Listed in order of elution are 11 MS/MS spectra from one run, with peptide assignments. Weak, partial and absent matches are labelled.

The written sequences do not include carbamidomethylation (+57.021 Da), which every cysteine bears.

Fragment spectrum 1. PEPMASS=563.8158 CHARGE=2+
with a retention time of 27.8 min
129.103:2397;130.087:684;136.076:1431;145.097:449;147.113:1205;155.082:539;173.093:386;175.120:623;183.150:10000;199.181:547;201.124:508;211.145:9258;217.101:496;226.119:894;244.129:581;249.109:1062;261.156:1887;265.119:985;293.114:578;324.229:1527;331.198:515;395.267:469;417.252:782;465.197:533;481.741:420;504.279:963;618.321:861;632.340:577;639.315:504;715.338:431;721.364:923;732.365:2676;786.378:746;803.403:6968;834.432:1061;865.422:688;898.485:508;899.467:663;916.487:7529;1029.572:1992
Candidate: PLIANNSGVNK
Probability correct: 0.99
PTMs: none
Molecular formula: C48H83N15O16
Calculated monoisotopic mass: 1125.6142 Da
Share of listed intensity explained: 77%
Peak annotations:
ion	m/z
y1 +K	147.113
y2 +N	261.156
y5 +SGV	504.279
y6 +N	618.321
y7 +N	732.365
y8 +A	803.403
y9 +I	916.487
y10 +L	1029.572
b2 +PL	211.145
b3 +I	324.229
b4 +A	395.267
y1-H2O	129.103
y1-NH3	130.087
y2-NH3	244.129
y7-NH3	715.338
y8-NH3	786.378
y9-NH3	899.467
a2	183.150

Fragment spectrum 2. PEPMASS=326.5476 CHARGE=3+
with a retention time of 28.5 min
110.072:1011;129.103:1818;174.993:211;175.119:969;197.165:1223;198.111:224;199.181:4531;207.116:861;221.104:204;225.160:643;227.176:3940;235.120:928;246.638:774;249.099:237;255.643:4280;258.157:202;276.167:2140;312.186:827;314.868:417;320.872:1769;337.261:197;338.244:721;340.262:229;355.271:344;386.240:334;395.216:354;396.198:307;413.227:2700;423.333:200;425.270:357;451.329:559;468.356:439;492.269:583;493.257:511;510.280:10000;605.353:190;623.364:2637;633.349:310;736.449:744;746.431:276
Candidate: KLLIPHTR
Probability correct: 0.50
Runners-up: KLLLPHTR - 0.50
Mass alone cannot separate the I and L versions.
Peak annotations for the first candidate:
ion	m/z
y1 +R	175.119
y2 +T	276.167
y3 +H	413.227
y3(2+)	207.116
y4 +P	510.280
y4(2+)	255.643
y5 +I	623.364
y5(2+)	312.186
y6 +L	736.449
y7(2+) +L	425.270
b3 +KLL	355.271
b4 +I	468.356
y2-H2O	258.157
y3-H2O	395.216
y3-NH3	396.198
y3-H2O(2+)	198.111
y4-H2O	492.269
y4-NH3	493.257
y4-H2O(2+)	246.638
y5-H2O	605.353
b2-NH3	225.160
b3-H2O	337.261
b3-NH3	338.244
b4-NH3	451.329
precursor-NH3(3+)	320.872
internal LL-CO	199.181
internal LL	227.176
internal PH	235.120
internal LLI	340.262
H immonium	110.072

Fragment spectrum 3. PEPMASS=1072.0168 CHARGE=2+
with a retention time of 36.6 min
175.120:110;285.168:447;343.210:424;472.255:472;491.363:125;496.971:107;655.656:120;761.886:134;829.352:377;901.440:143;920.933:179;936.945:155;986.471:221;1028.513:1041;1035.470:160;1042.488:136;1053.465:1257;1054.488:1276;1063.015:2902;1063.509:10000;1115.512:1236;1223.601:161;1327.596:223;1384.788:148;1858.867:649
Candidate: QRPLGTYPDEHFTEEAPR
Probability correct: 0.90
PTMs: none
Molecular formula: C94H139N27O31
Calculated monoisotopic mass: 2142.0130 Da
Share of listed intensity explained: 81%
Peak annotations:
ion	m/z
y1 +R	175.120
y3 +AP	343.210
y4 +E	472.255
y8	986.471
y9 +E	1115.512
y11 +PD	1327.596
y16	1858.867
b2 +QR	285.168
b9	1028.513
y16-H2O(2+)	920.933
precursor-H2O(2+)	1063.015
precursor-NH3(2+)	1063.509

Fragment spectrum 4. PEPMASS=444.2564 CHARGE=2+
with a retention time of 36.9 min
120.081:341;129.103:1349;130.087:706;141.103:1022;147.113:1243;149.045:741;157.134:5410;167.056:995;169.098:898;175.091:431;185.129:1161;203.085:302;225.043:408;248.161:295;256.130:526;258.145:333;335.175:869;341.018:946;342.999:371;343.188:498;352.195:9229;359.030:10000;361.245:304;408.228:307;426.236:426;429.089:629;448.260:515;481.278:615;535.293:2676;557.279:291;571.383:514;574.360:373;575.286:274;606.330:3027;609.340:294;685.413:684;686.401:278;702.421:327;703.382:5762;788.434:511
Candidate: AIPASLGMK
Probability correct: 0.99
PTMs: none
Molecular formula: C39H70N10O11S
Calculated monoisotopic mass: 886.4946 Da
Share of listed intensity explained: 64%
Peak annotations:
ion	m/z
y1 +K	147.113
y3 +GM	335.175
y4 +L	448.260
y5 +S	535.293
y6 +A	606.330
y7 +P	703.382
y7(2+)	352.195
b2 +AI	185.129
y1-H2O	129.103
y1-NH3	130.087
y7-H2O(2+)	343.188
a2	157.134
internal PA-CO	141.103
internal PA	169.098
internal PAS	256.130
internal SLG	258.145
internal PASLG	426.236
internal PASLGM	557.279

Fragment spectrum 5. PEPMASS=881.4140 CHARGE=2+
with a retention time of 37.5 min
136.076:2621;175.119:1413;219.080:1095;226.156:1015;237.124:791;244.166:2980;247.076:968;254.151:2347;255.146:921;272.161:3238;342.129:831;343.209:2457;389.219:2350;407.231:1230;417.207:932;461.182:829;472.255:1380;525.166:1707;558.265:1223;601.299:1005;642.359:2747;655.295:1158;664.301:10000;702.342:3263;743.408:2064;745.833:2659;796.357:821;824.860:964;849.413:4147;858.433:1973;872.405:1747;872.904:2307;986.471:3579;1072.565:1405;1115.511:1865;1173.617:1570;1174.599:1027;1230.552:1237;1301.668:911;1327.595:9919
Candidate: LGTYPDEHFTEEAPR
Probability correct: 0.99
PTMs: none
Molecular formula: C78H112N20O27
Calculated monoisotopic mass: 1760.8006 Da
Share of listed intensity explained: 74%
Peak annotations:
ion	m/z
y1 +R	175.119
y3 +AP	343.209
y4 +E	472.255
y5 +E	601.299
y6 +T	702.342
y7 +F	849.413
y8 +H	986.471
y9 +E	1115.511
y9(2+)	558.265
y10 +D	1230.552
y11 +P	1327.595
y11(2+)	664.301
y13(2+) +TY	796.357
y14(2+) +G	824.860
b3 +LGT	272.161
b13(2+)	745.833
y2-NH3	255.146
y11-H2O(2+)	655.295
b3-H2O	254.151
a3	244.166
precursor-H2O(2+)	872.405
precursor-NH3(2+)	872.904
internal PDE	342.129
Y immonium	136.076

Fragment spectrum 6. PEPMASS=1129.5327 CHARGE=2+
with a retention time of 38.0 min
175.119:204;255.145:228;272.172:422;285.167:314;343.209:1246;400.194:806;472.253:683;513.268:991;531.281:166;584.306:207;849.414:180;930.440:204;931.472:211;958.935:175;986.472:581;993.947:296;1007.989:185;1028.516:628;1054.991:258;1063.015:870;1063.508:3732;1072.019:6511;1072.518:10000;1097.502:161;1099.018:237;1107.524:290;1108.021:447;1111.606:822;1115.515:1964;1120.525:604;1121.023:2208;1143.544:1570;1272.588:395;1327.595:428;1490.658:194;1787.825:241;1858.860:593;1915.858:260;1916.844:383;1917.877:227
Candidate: DQRPLGTYPDEHFTEEAPR
Probability correct: 0.99
PTMs: none
Molecular formula: C98H144N28O34
Calculated monoisotopic mass: 2257.0400 Da
Share of listed intensity explained: 88%
Peak annotations:
ion	m/z
y1 +R	175.119
y2 +P	272.172
y3 +A	343.209
y4 +E	472.253
y7 +FTE	849.414
y8 +H	986.472
y9 +E	1115.515
y11 +PD	1327.595
y12 +Y	1490.658
y16	1858.860
y17(2+) +R	1007.989
y18(2+) +Q	1072.019
b3 +DQR	400.194
b8	931.472
b9 +P	1028.516
b10 +D	1143.544
b11 +E	1272.588
b16	1915.858
b17(2+) +A	993.947
y2-NH3	255.145
y9-H2O	1097.502
y18-H2O(2+)	1063.015
y18-NH3(2+)	1063.508
precursor-H2O(2+)	1120.525
precursor-NH3(2+)	1121.023
internal QR	285.167
y18(2+) M+1	1072.518

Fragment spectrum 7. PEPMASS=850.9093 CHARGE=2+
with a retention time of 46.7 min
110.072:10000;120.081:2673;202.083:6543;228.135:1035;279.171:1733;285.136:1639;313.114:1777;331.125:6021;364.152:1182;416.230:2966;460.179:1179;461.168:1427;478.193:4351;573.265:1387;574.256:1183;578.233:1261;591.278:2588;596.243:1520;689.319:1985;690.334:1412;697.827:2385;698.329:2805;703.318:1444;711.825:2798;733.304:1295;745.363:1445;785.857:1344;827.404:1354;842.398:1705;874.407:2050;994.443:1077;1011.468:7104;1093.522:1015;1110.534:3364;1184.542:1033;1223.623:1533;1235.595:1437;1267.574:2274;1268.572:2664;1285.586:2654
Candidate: NSEFLVHENNTHFL
Probability correct: 0.99
PTMs: none
Molecular formula: C76H109N21O24
Calculated monoisotopic mass: 1699.7954 Da
Share of listed intensity explained: 82%
Peak annotations:
ion	m/z
y2 +FL	279.171
y3 +H	416.230
y6 +NNT	745.363
y7 +E	874.407
y8 +H	1011.468
y9 +V	1110.534
y10 +L	1223.623
b2 +NS	202.083
b3 +E	331.125
b4 +F	478.193
b5 +L	591.278
b7 +VH	827.404
b10 +ENN	1184.542
b11 +T	1285.586
b12(2+) +H	711.825
y8-NH3	994.443
b3-H2O	313.114
b4-H2O	460.179
b4-NH3	461.168
b5-H2O	573.265
b5-NH3	574.256
b11-H2O	1267.574
b12-NH3(2+)	703.318
precursor-NH3(2+)	842.398
internal HF	285.136
internal SEF	364.152
H immonium	110.072
F immonium	120.081
b11-H2O M+1	1268.572

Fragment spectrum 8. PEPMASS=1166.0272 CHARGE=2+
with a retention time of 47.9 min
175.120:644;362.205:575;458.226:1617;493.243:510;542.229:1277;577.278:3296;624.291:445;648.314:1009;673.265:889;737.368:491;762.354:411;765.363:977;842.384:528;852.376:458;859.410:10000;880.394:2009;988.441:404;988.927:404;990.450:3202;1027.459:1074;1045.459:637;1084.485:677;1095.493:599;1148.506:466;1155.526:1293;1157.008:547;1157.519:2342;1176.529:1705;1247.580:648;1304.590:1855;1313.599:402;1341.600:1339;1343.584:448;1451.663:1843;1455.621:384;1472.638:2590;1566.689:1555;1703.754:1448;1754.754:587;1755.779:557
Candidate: AAVNSGQHDFGAWMPNAPSSMR
Probability correct: 0.99
PTMs: none
Molecular formula: C99H147N31O31S2
Calculated monoisotopic mass: 2330.0321 Da
Share of listed intensity explained: 85%
Peak annotations:
ion	m/z
y1 +R	175.120
y5	577.278
y6 +A	648.314
y7 +N	762.354
y8 +P	859.410
y9 +M	990.450
y10 +W	1176.529
y11 +A	1247.580
y11(2+)	624.291
y12 +G	1304.590
y13 +F	1451.663
y14 +D	1566.689
y15 +H	1703.754
y15(2+)	852.376
y18(2+) +SGQ	988.441
y19(2+) +N	1045.459
b8	765.363
b9 +D	880.394
b10 +F	1027.459
b11 +G	1084.485
b12 +A	1155.526
b13 +W	1341.600
b14 +M	1472.638
b17 +PNA	1754.754
b14-NH3	1455.621
a8	737.368
a13	1313.599
precursor-H2O(2+)	1157.008
precursor-NH3(2+)	1157.519

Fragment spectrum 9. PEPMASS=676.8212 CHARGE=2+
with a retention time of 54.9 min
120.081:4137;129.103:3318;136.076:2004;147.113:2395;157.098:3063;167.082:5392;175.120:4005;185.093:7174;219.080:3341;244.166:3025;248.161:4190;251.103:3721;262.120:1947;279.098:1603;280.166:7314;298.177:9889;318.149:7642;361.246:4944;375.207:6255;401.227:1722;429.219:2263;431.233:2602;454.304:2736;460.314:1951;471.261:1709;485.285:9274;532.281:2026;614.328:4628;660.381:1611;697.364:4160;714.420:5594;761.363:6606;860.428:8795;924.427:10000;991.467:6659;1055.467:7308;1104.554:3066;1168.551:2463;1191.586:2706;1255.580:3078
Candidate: PSLMYM[Oxidation]EPNVR
Probability correct: 0.99
PTMs: oxidation on M6
Molecular formula: C58H93N15O18S2
Calculated monoisotopic mass: 1351.6264 Da
Share of listed intensity explained: 62%
Peak annotations:
ion	m/z
y1 +R	175.120
y4 +PNV	485.285
y5 +E	614.328
y6 +M[Oxidation]	761.363
y7 +Y	924.427
y8 +M	1055.467
y9 +L	1168.551
y10 +S	1255.580
b2 +PS	185.093
b3 +L	298.177
b4 +M	429.219
y6-CH4SO	697.364
y7-CH4SO	860.428
y8-CH4SO	991.467
y9-CH4SO	1104.554
y10-CH4SO	1191.586
b2-H2O	167.082
b3-H2O	280.166
a2	157.098
Y immonium	136.076

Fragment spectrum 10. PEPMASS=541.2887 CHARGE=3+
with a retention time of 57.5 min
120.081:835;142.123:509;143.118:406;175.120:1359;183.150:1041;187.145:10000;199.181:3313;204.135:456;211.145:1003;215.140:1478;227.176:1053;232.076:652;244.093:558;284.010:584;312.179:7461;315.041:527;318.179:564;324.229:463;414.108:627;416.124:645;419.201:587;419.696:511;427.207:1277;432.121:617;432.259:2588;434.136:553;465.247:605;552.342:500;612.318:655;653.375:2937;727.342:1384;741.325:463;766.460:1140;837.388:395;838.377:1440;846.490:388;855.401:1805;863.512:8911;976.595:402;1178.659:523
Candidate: [Acetyl]-ICQDSLPLLLDHR
Probability correct: 0.99
PTMs: acetylation on the N-terminus
Molecular formula: C70H116N20O22S
Calculated monoisotopic mass: 1620.8294 Da
Share of listed intensity explained: 60%
Peak annotations:
ion	m/z
y1 +R	175.120
y2 +H	312.179
y3 +D	427.207
y5 +LL	653.375
y6 +L	766.460
y7 +P	863.512
y7(2+)	432.259
y8 +L	976.595
y10 +DS	1178.659
y7-NH3	846.490
b6-H2O	741.325
b7-H2O	838.377
internal LP-CO	183.150
internal LL-CO	199.181
internal LP	211.145
internal LL	227.176
internal QD	244.093
internal LPL	324.229
internal PLLLD	552.342

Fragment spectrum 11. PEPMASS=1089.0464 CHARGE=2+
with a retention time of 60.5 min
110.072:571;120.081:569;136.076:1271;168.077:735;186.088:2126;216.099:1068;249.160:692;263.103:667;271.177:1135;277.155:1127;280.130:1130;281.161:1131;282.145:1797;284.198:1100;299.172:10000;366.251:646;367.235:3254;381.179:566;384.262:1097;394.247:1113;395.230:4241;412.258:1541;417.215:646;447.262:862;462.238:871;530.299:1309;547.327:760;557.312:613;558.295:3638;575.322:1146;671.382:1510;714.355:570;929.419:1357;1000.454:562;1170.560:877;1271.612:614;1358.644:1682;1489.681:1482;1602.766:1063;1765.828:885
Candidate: QGLIYLMSTGLAHFTYTNF
Probability correct: 0.99
PTMs: none
Molecular formula: C102H149N23O28S
Calculated monoisotopic mass: 2176.0663 Da
Share of listed intensity explained: 87%
Peak annotations:
ion	m/z
y2 +NF	280.130
y3 +T	381.179
y7	929.419
y8 +A	1000.454
y10 +GL	1170.560
y11 +T	1271.612
y12 +S	1358.644
y13 +M	1489.681
y14 +L	1602.766
y15 +Y	1765.828
b2 +QG	186.088
b3 +L	299.172
b4 +I	412.258
b5 +Y	575.322
y2-NH3	263.103
b2-H2O	168.077
b3-H2O	281.161
b3-NH3	282.145
b4-H2O	394.247
b4-NH3	395.230
b5-H2O	557.312
b5-NH3	558.295
b6-NH3	671.382
a3	271.177
a4	384.262
a5	547.327
internal TN	216.099
internal IY-CO	249.160
internal IY	277.155
internal GLI	284.198
internal GLIY	447.262
H immonium	110.072
F immonium	120.081
Y immonium	136.076

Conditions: The sample was taken from Homo sapiens. Fragment ions were generated by HCD.